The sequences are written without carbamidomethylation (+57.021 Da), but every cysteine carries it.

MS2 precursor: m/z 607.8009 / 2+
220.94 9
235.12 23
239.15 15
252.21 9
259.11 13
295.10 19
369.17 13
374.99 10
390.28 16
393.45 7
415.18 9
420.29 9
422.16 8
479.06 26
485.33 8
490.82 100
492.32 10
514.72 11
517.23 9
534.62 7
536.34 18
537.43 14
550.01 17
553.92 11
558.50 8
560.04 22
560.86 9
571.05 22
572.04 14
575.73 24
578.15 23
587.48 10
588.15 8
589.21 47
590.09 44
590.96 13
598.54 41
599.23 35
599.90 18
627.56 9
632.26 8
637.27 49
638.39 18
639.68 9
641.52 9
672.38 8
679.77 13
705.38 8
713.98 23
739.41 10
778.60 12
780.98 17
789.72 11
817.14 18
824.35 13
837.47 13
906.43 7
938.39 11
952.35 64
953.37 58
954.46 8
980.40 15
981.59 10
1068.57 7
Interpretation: YVDTVTPEYK
Reliability: 99%
Not ruled out: none found
Mods: none
Elemental formula: C56H83N11O19
Theoretical neutral mass: 1213.5867 Da
Mass error: +0.5 ppm
Intensity explained: 23%
Cleavages seen: 5 of 9
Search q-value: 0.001
Protein match: ATP synthase subunit d, mitochondrial (KP509_35G012400, A0A8T2QER5)
Location: 86-95
Organism: Ceratopteris richardii
Peaks accounted for: 637.27 [y5]; 837.47 [y7]; 952.35 [y8]; 479.06 [b4]; 578.15 [b5]; 1068.57 [b9]; 235.12 [a2]; 598.54 [precursor-18^2]; 638.39 [y5 13C]

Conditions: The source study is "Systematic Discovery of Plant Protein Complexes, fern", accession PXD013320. The sample was obtained from Ceratopteris richardii. Conditions of this sample: run type: fraction series; material: frond extract; extract: native extract, size exclusion chromatography. Protease: trypsin. Note that the instrument was Orbitrap Fusion. Fragment tolerance: 0.5 m/z.